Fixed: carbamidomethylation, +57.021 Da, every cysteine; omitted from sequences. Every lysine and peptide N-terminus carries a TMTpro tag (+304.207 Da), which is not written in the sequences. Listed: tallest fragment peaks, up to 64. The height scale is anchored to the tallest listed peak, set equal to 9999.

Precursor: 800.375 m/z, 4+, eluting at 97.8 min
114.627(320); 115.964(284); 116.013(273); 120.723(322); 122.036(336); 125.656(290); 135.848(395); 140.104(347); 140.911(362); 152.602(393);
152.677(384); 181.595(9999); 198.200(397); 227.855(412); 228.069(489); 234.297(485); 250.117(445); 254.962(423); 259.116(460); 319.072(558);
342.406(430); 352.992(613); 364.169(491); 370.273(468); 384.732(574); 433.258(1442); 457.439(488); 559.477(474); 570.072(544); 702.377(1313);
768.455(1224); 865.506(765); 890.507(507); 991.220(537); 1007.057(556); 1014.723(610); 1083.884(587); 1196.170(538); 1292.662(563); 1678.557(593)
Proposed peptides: no peptide assigned

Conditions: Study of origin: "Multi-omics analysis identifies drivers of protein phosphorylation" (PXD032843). The biological material was derived from Mus musculus. Sample conditions: strain: Collaborative Cross strains (mixed in multiplex); material: heart; treatment: fasted 6 hours; extract: Fe-NTA phosphopeptide enrichment; multiplexed samples: male and female mice of 58 Collaborative Cross strains plus pooled reference. Cleaved with trypsin. Peptide fragmentation: HCD.